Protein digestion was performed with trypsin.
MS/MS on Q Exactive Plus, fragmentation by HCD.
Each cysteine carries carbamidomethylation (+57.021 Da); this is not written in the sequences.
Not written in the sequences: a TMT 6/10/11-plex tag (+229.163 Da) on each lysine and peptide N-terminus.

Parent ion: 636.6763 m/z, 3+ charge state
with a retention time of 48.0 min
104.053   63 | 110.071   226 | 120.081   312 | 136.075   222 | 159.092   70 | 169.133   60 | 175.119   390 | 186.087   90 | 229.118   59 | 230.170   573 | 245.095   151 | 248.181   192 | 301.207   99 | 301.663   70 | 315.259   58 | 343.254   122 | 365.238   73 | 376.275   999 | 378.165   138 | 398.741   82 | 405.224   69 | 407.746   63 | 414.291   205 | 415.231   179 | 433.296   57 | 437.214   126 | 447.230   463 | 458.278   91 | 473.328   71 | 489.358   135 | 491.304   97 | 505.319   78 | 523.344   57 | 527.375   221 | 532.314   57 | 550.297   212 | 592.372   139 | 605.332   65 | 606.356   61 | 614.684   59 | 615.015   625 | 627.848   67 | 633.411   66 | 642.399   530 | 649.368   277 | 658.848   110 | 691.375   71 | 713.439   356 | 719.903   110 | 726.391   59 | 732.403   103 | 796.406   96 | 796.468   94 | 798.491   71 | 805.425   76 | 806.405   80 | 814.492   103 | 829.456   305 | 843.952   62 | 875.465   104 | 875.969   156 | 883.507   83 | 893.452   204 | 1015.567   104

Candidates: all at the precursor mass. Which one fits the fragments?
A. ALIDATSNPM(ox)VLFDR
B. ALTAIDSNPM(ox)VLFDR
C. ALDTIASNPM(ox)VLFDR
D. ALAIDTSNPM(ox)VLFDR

The answer is A, ALIDATSNPM(ox)VLFDR. b and y ion matches: 14 for A, 11 for B, 11 for C and 12 for D.

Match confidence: 99%
Ion assignments: imm(M) = 104.053 | imm(F) = 120.081 | y1 = 175.119 | cleaved tag = 230.170 | b1 = 301.207 | b2 = 414.291 | y7-CH4SO^2 = 415.231 | y3 = 437.214 | y7^2 = 447.230 | b3 = 527.375 | y4 = 550.297 | b4 = 642.399 | y5 = 649.368 | b5 = 713.439 | y6-CH4SO = 732.403 | y6 = 796.406 | b6 = 814.492 | y7-CH4SO = 829.456 | b7-H2O = 883.507 | y7 = 893.452 | b8 = 1015.567